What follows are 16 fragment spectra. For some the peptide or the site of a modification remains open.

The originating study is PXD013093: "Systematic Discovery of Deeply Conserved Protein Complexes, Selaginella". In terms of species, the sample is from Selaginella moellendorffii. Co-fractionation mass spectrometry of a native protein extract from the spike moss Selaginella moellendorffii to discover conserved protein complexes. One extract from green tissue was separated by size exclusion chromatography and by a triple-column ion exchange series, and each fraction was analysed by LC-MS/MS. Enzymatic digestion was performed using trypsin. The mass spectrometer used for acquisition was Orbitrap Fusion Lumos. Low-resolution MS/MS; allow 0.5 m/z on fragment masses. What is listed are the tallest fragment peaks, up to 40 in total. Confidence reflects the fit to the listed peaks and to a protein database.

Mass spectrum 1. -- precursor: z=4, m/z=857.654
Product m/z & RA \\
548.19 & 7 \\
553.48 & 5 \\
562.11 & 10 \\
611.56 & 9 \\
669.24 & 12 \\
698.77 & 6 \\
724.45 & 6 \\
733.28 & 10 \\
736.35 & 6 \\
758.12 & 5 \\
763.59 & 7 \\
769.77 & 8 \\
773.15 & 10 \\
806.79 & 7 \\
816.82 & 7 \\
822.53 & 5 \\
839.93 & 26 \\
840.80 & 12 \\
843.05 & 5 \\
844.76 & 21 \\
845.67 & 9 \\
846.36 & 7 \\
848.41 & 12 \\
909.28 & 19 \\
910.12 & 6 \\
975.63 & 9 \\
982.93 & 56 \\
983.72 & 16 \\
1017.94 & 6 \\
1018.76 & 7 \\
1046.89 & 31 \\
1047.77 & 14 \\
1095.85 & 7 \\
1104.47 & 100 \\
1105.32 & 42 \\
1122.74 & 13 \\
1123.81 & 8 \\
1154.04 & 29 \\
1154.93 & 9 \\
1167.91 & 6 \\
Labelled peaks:
y15^2: 844.76
y16^2 +E: 909.28
y17^2 +F: 982.93
y18^2 +A: 1017.94
y19^2 +G: 1046.89
b9: 975.63
b10 +F: 1122.74
b10^2: 562.11
b11^2 +V: 611.56
b12^2 +D: 669.24
b14^2 +GA: 733.28
y20^2 or b10-H2O: 1104.47
b10 M+1: 1123.81
Candidate: VALHGGYYNFVDGAFEYW[+31.9898]TFGADGKPGEISK
Reliability: speculative, 30%
Other contenders: something unlisted [fair, 70%]
Measured neutral mass: 3426.587 Da

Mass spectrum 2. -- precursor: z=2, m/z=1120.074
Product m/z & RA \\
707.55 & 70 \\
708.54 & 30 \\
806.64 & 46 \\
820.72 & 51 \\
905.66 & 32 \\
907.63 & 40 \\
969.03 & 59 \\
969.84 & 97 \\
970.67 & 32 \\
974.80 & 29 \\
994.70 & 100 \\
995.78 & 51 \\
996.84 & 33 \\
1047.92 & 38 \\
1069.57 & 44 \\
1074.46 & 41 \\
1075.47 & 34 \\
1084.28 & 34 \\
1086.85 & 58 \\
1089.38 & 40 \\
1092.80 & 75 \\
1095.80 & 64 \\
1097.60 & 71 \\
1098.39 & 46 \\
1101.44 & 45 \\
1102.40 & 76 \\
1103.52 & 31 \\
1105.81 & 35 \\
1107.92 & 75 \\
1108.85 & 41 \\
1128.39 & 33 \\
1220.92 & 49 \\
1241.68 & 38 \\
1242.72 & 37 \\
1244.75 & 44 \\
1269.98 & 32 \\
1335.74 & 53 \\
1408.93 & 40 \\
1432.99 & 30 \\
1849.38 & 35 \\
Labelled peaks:
y7: 707.55
y8 +L: 820.72
y9 +S: 907.63
y10 +S: 994.70
y11 +I: 1107.92
y12 +L: 1220.92
y14 +ST: 1408.93
b11: 1244.75
y7 M+1: 708.54
y10 M+1: 995.78
y11 M+1: 1108.85
Candidate: EIMPVLM[+15.9949]STLISSLASSSAER as its M+1 isotope
Reliability: tentative, 50%
Other contenders: EIM[+15.9949]PVLMSTLISSLASSSAER as its M+1 isotope [speculative, 35%]
Too few site-determining ions to place the modification firmly.
Measured neutral mass: 2238.133 Da (M+1 peak)

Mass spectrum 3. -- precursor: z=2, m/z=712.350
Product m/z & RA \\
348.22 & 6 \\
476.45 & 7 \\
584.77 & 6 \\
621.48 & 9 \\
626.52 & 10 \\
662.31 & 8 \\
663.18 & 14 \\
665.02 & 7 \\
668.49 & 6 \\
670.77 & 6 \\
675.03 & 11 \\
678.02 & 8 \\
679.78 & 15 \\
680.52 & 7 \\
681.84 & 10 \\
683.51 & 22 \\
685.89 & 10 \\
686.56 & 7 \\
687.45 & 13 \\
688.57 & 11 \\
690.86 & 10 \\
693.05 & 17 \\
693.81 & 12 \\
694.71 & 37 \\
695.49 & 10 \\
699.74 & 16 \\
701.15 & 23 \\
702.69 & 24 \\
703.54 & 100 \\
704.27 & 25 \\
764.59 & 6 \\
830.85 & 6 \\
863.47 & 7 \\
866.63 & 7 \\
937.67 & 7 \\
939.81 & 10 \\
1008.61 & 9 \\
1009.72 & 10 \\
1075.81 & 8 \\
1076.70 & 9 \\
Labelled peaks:
y3 +SNK: 348.22
y4 +Q: 476.45
y6 +SV: 662.31
y8 +M[+15.9949]G: 866.63
y9 +A: 937.67
y10 +A: 1008.61
b7: 704.27
b11: 1075.81
b7-H2O: 686.56
Candidate: ATLEAAM[+15.9949]GSVQSNK as its M+1 isotope
Reliability: firm, 99%
Calculated monoisotopic mass: 1421.6820 Da; Bonds covered: 7 of 13; Measured neutral mass: 1422.685 Da (M+1 peak)

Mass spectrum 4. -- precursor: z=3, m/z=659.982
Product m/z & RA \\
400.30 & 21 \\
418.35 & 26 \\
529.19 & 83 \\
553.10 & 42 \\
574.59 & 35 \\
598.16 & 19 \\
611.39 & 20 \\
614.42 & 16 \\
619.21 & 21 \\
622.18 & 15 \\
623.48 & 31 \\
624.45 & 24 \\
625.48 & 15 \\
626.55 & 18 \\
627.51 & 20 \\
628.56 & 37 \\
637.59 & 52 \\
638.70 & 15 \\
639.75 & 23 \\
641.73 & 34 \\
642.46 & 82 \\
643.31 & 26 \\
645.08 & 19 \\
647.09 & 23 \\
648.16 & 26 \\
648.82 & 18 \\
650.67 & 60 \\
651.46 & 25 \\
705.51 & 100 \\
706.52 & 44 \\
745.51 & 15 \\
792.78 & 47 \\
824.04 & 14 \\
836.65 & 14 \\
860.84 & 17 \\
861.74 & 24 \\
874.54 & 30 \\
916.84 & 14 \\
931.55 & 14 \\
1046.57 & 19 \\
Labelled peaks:
y6: 705.51
y10^2: 553.10
y14^2: 792.78
y15^2 +H: 860.84
y15^3: 574.59
y16^3 +A: 598.16
b6: 645.08
b9 +NDG: 931.55
b10 +D: 1046.57
b12^2 +KV: 637.59
b15^2 +PLY: 824.04
b17^2 +AN: 916.84
b17^3: 611.39
y6 M+1: 706.52
Candidate: DAAHSYNDGDKVPLYANK
Reliability: firm, 99%
Calculated monoisotopic mass: 1976.9228 Da; Bonds covered: 10 of 17; Measured neutral mass: 1976.924 Da; Cleavage: one end was not made by the enzyme

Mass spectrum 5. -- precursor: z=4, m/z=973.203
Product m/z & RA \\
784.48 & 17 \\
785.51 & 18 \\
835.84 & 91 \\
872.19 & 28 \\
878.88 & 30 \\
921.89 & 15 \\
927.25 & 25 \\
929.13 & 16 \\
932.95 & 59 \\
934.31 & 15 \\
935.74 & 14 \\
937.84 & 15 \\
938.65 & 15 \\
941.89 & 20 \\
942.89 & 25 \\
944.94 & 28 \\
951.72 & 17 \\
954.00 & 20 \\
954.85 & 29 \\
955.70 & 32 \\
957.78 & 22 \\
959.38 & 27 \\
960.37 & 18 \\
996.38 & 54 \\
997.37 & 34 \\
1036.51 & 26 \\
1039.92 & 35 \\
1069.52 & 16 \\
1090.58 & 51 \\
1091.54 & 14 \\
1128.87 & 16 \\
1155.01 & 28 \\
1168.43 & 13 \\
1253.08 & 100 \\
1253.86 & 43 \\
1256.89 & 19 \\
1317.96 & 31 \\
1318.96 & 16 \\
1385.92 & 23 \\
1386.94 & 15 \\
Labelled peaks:
y8: 937.84
y20^2: 1090.58
y23^2 +PVE: 1253.08
y24^2 +E: 1317.96
y29^3: 1069.52
b7: 784.48
b11: 1256.89
b12 +E: 1385.92
y28^3 or y9: 1036.51
b12 M+1: 1386.94
Candidate: EEEPAEVETLEEPVETSPVDEQ[+0.9840]AAM[+15.9949]PVEVPEQHAK
Reliability: speculative, 30%
Other contenders: EEEPAEVETLEEPVETSPVDEQAAM[+15.9949]PVEVPEQ[+0.9840]HAK [speculative, 30%]; EEEPAEVETLEEPVETSPVDEQAAM[+15.9949]PVEVPEQHAK as its M+1 isotope [speculative, 20%]; something unlisted [speculative, 20%]
Measured neutral mass: 3888.783 Da

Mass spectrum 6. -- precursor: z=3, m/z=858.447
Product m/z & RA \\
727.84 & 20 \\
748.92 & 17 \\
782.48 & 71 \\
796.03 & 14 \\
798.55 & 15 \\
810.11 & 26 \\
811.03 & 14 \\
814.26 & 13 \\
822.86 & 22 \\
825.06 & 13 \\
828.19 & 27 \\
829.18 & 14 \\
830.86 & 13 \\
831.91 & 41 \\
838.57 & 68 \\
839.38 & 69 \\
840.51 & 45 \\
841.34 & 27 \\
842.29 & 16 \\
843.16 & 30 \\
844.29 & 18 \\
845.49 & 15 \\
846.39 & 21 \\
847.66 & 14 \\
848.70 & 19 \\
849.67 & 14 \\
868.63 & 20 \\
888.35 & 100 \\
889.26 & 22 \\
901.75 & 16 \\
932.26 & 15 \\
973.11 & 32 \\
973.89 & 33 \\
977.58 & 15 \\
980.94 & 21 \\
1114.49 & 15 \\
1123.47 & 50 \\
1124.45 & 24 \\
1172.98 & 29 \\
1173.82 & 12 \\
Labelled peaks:
y18^2: 810.11
y19^2 +G: 838.57
y20^2 +V: 888.35
y22^2 +GI: 973.11
y25^2 +GDQ: 1123.47
y26^2 +V: 1172.98
y26^3: 782.48
b8: 798.55
b20-H2O^2: 831.91
Candidate: EVVGDQGIVGGPVGGGGTGSVGDPIHVR as its M+1 isotope
Reliability: tentative, 60%
Other contenders: something unlisted [tentative, 40%]
Measured neutral mass: 2572.319 Da (M+1 peak)

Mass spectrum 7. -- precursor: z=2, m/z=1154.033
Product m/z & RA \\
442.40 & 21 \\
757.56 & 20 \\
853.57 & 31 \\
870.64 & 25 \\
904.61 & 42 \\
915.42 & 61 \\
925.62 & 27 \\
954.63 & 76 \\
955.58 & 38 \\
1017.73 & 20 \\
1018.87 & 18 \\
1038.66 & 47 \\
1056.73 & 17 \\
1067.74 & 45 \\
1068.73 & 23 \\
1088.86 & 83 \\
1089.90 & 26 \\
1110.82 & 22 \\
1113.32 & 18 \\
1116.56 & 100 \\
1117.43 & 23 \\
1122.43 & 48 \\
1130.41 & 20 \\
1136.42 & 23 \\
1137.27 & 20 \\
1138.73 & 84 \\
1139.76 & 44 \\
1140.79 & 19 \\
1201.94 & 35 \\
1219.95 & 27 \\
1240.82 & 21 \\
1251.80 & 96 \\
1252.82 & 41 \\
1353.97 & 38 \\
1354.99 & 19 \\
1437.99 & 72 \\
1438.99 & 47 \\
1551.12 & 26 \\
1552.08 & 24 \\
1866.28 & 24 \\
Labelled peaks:
y7: 853.57
y8 +T: 954.63
y9 +L: 1067.74
y10 +A: 1138.73
y11 +L: 1251.80
y13 +SV: 1437.99
y14 +I: 1551.12
y17^2 +ADI: 925.62
y19^2 +YM[+31.9898]: 1088.86
b6: 757.56
b7 +I: 870.64
b9 +SV: 1056.73
b11 +LA: 1240.82
b12 +L: 1353.97
b9-H2O: 1038.66
y8 M+1: 955.58
y9 M+1: 1068.73
y10 M+1: 1139.76
y11 M+1: 1252.82
b12 M+1: 1354.99
y13 M+1: 1438.99
y14 M+1: 1552.08
Candidate: MYM[+31.9898]ADIISVLALTM[+15.9949]SEEGER
Reliability: speculative, 20%
Other contenders: M[+31.9898]YMADIISVLALTM[+15.9949]SEEGER [speculative, 15%]; something unlisted [fair, 65%]
Too few site-determining ions to place the modification firmly.
Measured neutral mass: 2306.051 Da

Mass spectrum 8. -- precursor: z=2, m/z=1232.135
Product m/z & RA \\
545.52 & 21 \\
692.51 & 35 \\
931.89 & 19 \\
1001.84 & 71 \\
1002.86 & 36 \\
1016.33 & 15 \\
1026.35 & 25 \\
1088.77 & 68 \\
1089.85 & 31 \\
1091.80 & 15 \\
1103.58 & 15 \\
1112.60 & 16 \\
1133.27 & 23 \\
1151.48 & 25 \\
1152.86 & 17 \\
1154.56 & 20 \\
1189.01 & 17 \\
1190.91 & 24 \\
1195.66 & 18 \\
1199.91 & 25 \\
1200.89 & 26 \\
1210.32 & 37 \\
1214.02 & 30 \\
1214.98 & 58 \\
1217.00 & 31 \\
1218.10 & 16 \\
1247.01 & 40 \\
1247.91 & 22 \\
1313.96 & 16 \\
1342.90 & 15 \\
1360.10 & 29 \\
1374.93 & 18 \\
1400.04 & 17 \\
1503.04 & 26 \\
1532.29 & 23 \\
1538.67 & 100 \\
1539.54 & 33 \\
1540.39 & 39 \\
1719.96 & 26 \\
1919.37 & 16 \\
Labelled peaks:
y5: 545.52
y6 +F: 692.51
y9 +PVI: 1001.84
y10 +S: 1088.77
y12 +SA: 1247.01
y13 +L: 1360.10
b9: 1103.58
b10 +L: 1217.00
b12 +SA: 1374.93
y13-NH3: 1342.90
b10-NH3: 1199.91
a10: 1189.01
y9 M+1: 1002.86
y10 M+1: 1089.85
b10 M+1: 1218.10
y12 M+1: 1247.91
Candidate: YLQLDDQNILSASPVIFAPDSR as its M+1 isotope
Reliability: fair, 65%
Other contenders: something unlisted [speculative, 35%]
Measured neutral mass: 2462.255 Da (M+1 peak)

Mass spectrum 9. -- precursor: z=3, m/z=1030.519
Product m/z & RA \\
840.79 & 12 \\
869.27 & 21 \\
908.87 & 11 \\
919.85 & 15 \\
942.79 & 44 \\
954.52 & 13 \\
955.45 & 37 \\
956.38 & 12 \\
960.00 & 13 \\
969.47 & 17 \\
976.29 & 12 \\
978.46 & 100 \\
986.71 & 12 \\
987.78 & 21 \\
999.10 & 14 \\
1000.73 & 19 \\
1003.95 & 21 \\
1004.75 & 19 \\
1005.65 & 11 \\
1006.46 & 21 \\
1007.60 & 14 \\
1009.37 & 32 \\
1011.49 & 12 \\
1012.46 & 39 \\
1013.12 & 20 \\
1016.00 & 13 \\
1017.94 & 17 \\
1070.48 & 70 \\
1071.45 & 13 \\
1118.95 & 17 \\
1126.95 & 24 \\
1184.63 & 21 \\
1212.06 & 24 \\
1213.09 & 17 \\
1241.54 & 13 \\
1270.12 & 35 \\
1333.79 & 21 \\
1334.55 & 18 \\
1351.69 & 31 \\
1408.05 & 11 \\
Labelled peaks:
y17^2: 869.27
y18^2 +F: 942.79
y19^2 +A: 978.46
y21^2 +AI: 1070.48
y22^2 +I: 1126.95
y24^2 +ND: 1241.54
y25^2 +G: 1270.12
Candidate: ALGM[+15.9949]YGNDIAIAFGGAEDVALIEIAHQSAR
Reliability: good, 85%
Other contenders: something unlisted [speculative, 15%]
Calculated monoisotopic mass: 3088.5288 Da; Bonds covered: 7 of 29; Measured neutral mass: 3088.535 Da

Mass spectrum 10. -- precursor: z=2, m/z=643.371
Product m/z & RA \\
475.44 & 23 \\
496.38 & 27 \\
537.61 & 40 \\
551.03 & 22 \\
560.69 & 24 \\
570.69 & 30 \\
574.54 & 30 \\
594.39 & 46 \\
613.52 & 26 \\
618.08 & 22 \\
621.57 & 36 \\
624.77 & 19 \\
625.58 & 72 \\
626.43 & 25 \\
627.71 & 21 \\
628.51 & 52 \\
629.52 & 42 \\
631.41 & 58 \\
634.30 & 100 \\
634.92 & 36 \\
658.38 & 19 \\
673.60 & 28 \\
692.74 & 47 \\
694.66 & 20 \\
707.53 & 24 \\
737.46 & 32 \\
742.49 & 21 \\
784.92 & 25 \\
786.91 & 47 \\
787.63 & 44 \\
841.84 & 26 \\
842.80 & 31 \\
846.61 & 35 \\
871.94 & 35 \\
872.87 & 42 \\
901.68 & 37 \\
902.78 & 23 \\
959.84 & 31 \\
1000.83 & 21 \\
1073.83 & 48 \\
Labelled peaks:
y4: 475.44
y5 +V: 574.54
y6 +V: 673.60
y8 +DL: 901.68
y9 +V: 1000.83
b6: 613.52
b7-H2O: 694.66
parent-H2O^2: 634.30
y8 M+1: 902.78
Candidate: VSVVDLVVNVDK
Reliability: firm, 99%
Calculated monoisotopic mass: 1284.7289 Da; Bonds covered: 5 of 11; Measured neutral mass: 1284.727 Da; Cleavage: one end was not made by the enzyme

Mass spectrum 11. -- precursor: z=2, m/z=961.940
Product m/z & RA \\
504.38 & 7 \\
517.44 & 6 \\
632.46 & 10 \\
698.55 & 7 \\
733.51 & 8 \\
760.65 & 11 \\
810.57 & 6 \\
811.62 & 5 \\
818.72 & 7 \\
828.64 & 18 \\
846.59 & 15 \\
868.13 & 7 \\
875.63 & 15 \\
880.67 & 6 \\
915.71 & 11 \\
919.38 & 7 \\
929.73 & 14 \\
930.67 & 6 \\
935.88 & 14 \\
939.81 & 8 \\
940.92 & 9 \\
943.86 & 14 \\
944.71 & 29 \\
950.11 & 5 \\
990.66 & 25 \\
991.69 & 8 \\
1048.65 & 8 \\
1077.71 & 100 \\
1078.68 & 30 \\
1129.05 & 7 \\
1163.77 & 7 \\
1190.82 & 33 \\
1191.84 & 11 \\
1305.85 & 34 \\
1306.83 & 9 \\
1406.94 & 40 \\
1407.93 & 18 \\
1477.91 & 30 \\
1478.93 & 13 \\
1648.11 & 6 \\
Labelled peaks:
y4: 504.38
y5 +Q: 632.46
y6 +Q: 760.65
y7 +D: 875.63
y8 +D: 990.66
y9 +S: 1077.71
y10 +I: 1190.82
y11 +D: 1305.85
y12 +T: 1406.94
y13 +A: 1477.91
b5: 517.44
b7 +TD: 733.51
b8 +I: 846.59
b10 +SD: 1048.65
b11 +D: 1163.77
b8-H2O: 828.64
b9-H2O: 915.71
a8: 818.72
y8 M+1: 991.69
y9 M+1: 1078.68
y10 M+1: 1191.84
y11 M+1: 1306.83
y12 M+1: 1407.93
y13 M+1: 1478.93
Candidate: W[+31.9898]GGLATDISDDQQDITR
Reliability: good, 85%
Other contenders: something unlisted [speculative, 15%]
Calculated monoisotopic mass: 1921.8654 Da; Bonds covered: 10 of 16; Measured neutral mass: 1921.865 Da

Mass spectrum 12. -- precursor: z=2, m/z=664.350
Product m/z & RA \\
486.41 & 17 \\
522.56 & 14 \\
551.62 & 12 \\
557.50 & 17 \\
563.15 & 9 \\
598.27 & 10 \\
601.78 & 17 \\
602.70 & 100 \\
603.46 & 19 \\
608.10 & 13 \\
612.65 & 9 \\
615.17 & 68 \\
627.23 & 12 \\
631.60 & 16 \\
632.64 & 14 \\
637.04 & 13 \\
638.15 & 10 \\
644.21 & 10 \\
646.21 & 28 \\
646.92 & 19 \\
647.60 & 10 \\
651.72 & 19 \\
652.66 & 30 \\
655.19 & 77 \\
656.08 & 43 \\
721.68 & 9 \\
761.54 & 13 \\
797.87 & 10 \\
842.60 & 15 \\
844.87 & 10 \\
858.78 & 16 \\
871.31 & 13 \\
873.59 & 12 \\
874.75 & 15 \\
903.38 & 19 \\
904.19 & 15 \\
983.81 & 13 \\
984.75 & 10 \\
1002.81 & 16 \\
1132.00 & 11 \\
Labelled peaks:
y4: 486.41
y5 +A: 557.50
y7 +W[+31.9898]V: 874.75
y8 +Q: 1002.81
y10^2 +PE: 615.17
b7: 842.60
parent-H2O^2: 655.19
Candidate: VPEQW[+31.9898]VAPEIK
Reliability: good, 90%
Calculated monoisotopic mass: 1326.6820 Da; Bonds covered: 5 of 10; Measured neutral mass: 1326.685 Da

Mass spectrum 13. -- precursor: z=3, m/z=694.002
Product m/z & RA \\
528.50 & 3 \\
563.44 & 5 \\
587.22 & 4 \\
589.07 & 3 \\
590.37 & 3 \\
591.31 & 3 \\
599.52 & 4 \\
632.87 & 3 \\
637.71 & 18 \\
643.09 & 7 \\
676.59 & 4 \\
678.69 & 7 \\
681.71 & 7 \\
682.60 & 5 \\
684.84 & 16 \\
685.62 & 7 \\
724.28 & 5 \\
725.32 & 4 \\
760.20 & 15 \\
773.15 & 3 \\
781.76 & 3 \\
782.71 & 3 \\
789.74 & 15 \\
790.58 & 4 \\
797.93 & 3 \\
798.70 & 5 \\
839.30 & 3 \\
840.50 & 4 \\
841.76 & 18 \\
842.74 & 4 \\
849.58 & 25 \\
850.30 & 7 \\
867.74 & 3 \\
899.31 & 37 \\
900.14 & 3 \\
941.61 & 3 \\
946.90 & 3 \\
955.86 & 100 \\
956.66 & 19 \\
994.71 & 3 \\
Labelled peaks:
y12^2: 760.20
y15^2 +LDY: 955.86
y15^3: 637.71
y13^2 or b14-H2O^2: 841.76
b15^2 or y14^2: 899.31
Candidate: AVLDYYASLW[+31.9898]NANWPHK
Reliability: speculative, 25%
Other contenders: AVLDYYASLWNANW[+31.9898]PHK [speculative, 15%]; something unlisted [tentative, 60%]
Too few site-determining ions to place the modification firmly.
Measured neutral mass: 2078.984 Da

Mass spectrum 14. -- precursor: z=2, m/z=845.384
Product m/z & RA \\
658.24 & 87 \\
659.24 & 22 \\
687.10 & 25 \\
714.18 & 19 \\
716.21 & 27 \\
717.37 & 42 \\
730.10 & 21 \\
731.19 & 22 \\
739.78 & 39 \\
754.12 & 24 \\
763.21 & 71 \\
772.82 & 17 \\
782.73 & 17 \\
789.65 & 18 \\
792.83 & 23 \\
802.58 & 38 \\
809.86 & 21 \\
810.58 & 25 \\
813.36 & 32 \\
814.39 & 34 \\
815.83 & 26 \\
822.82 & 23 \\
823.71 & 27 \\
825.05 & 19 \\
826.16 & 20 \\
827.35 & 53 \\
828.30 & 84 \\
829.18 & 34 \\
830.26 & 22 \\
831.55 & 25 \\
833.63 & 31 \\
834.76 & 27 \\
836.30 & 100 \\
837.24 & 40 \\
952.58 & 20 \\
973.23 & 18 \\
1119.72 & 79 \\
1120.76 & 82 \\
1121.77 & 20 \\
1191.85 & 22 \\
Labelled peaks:
y9: 1119.72
y13^2: 739.78
y5-H2O: 717.37
Candidate: IVGDDAPGETWHM[+15.9949]VF
Reliability: speculative, 30%
Other contenders: something unlisted [fair, 70%]
Measured neutral mass: 1688.753 Da

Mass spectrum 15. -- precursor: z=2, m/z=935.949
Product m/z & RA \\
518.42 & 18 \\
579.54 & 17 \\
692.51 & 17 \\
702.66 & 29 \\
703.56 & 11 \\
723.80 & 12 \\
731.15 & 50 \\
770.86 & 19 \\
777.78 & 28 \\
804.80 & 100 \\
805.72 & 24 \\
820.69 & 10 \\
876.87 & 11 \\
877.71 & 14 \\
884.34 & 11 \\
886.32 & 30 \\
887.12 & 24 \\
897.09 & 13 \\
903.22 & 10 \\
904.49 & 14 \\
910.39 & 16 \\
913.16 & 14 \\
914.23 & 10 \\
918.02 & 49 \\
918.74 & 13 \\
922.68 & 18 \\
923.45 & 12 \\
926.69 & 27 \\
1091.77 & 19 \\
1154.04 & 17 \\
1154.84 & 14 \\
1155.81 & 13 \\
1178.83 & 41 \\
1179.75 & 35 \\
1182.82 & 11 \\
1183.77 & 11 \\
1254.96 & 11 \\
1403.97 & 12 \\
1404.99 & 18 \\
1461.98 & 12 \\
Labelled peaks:
y10: 1091.77
y11 +S: 1178.83
y14 +PGA: 1403.97
y14^2: 702.66
y15^2 +G: 731.15
y16^2 +F: 804.80
y17^2 +Y: 886.32
b7: 692.51
parent-H2O^2: 926.69
y11 M+1: 1179.75
Candidate: VYFGPGASTDESALQEAK as its M+1 isotope
Reliability: fair, 75%
Other contenders: something unlisted [speculative, 25%]
Measured neutral mass: 1869.883 Da (M+1 peak)

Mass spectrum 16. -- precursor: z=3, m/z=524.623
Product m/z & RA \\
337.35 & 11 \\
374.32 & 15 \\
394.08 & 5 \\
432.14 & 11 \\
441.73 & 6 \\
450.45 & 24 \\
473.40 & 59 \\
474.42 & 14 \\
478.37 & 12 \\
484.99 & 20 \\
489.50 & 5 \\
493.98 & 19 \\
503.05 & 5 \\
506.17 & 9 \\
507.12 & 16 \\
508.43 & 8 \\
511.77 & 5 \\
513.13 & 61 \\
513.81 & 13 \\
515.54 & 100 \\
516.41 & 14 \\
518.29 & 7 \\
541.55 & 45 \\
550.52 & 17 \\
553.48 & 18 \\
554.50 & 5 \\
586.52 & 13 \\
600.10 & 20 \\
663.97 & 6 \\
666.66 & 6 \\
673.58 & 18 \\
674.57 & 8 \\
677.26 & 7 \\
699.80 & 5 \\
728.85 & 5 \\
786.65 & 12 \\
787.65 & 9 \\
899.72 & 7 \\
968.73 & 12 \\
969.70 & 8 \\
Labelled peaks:
y3 +QAR: 374.32
y4 +V: 473.40
y5 +I: 586.52
y6 +S: 673.58
y6^2: 337.35
y7 +L: 786.65
b8: 899.72
b8^2: 450.45
b9^2 +S: 493.98
b10^2 +I: 550.52
b11^2 +V: 600.10
b12^2 +Q: 663.97
b13^2 +A: 699.80
b9-H2O^2: 484.99
b10-H2O^2: 541.55
y4 M+1: 474.42
y6 M+1: 674.57
Candidate: W[+31.9898]GDKPVALSIVQAR
Reliability: good, 85%
Other contenders: something unlisted [speculative, 15%]
Calculated monoisotopic mass: 1570.8467 Da; Bonds covered: 7 of 13; Measured neutral mass: 1570.847 Da